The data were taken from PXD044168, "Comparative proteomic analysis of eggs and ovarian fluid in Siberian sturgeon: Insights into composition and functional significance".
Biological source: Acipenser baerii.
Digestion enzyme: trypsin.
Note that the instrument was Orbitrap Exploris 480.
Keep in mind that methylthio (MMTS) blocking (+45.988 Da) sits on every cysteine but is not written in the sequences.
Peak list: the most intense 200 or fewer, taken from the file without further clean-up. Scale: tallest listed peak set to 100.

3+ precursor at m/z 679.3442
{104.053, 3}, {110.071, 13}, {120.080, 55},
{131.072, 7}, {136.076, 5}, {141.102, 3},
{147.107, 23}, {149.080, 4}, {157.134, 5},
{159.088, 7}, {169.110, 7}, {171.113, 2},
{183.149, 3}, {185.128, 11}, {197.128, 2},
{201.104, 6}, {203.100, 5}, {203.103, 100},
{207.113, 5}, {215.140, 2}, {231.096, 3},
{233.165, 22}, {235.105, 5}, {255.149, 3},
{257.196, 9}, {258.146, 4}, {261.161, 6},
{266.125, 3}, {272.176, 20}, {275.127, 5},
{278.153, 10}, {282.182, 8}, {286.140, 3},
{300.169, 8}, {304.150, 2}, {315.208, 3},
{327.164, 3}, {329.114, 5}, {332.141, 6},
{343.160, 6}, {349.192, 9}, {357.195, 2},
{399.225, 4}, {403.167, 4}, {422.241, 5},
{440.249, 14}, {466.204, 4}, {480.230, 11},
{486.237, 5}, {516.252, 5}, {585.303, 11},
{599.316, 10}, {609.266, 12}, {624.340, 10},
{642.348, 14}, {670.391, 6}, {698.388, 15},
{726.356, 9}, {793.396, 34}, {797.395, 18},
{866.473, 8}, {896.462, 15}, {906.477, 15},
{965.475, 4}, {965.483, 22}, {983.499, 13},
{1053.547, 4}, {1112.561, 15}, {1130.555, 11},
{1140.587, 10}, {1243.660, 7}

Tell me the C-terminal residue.
K = lysine.

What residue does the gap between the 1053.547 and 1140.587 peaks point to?
Peak-to-peak difference 87.040; matches serine (S), residue mass 87.032.

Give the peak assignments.
104.053 -> imm(M) | 110.071 -> imm(H) | 120.080 -> imm(F) | 157.134 -> int. IA-28 | 171.113 -> int. AV | 185.128 -> int. IA | 207.113 -> int. SF-28 | 233.165 -> a2 | 235.105 -> int. SF | 258.146 -> int. AVS | 261.161 -> b2 | 266.125 -> int. HQ | 278.153 -> y2 | 332.141 -> y6-17(2+) | 349.192 -> y3 | 403.167 -> int. AEMA | 466.204 -> int. AEHQ | 480.230 -> y4 | 609.266 -> y5 | 726.356 -> b6 | 793.396 -> y7 | 797.395 -> b7 | 896.462 -> b8 | 906.477 -> y8 | 965.483 -> b9-18 | 983.499 -> b9 | 1053.547 -> y9 | 1112.561 -> b10-18 | 1130.555 -> b10 | 1140.587 -> y10 | 1243.660 -> b11

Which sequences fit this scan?
FIAEHQAVSFLLAEMAMK
Certainty: 90%

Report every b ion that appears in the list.
b2, b6, b7, b8, b9, b10 and b11.

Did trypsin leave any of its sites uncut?
None.

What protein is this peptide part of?
Medium-chain specific acyl-CoA dehydrogenase, mitochondrial (EOD39_2152, A0A444U3W0, Acipenser ruthenus), residues 376 to 393; it is shared, with other genes numbering 2.